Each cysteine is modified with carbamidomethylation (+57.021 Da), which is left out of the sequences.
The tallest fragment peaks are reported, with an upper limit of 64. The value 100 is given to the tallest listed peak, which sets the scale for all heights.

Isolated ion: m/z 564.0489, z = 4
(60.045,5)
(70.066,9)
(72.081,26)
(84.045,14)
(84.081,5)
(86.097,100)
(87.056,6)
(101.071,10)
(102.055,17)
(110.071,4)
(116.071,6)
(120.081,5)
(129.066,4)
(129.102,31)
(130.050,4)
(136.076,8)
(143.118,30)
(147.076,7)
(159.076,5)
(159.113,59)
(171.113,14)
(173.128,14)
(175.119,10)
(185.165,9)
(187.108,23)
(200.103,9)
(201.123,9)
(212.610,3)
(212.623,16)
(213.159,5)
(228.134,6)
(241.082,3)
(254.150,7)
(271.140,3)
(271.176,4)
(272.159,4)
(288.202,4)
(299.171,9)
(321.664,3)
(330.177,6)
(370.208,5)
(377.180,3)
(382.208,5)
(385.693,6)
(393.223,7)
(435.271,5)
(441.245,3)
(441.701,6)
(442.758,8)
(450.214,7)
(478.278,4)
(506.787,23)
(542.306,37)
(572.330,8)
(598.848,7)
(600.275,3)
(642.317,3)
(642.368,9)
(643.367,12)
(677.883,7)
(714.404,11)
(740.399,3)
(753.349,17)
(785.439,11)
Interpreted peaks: 60.045 immonium S | 72.081 immonium V | 84.045 immonium E-H2O | 84.081 immonium K-NH3 | 86.097 immonium L/I | 87.056 immonium N | 101.071 immonium Q | 102.055 immonium E | 110.071 immonium H | 120.081 immonium F | 129.066 internal-AG | 143.118 a2 | 159.076 internal-AS | 171.113 b2 | 173.128 internal-SI-CO | 175.119 y1 | 200.103 internal-AGA | 201.123 internal-SI | 228.134 internal-GAV | 254.150 internal-ASI-H2O | 271.176 y2-NH3 | 272.159 internal-ASI | 288.202 y2 | 299.171 internal-AGAV | 321.664 b6++ | 377.180 b7-NH3++ | 385.693 b7++ | 393.223 y7++ | 435.271 y3 | 441.701 b8-NH3++ | 442.758 y8++ | 450.214 b8++ | 478.278 y9++ | 506.787 y10++ | 542.306 y11++ | 572.330 y4 | 598.848 y12++ | 642.317 b6 | 642.368 y13++ | 643.367 y5 | 677.883 y14++ | 714.404 y6 | 753.349 b7-NH3 | 785.439 y7
Sequence: GLKNDNQEASIAGAVAAAHFIR
ID confidence: confident, 99%
Next best: none
Modified residues: none
Formula: C97H157N31O31
Intensity explained: 71%
Protein's organism: Cryptococcus neoformans

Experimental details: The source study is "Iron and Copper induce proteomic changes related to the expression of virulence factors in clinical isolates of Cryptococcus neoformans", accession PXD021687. The sample analysed here came from Cryptococcus neoformans VNI. Experimental condition: strain: clinical isolate 2807 (VNI); material: cytoplasmic protein extract of yeast cells; medium: minimal medium. Protein cleavage by trypsin. Which instrument? Q Exactive HF.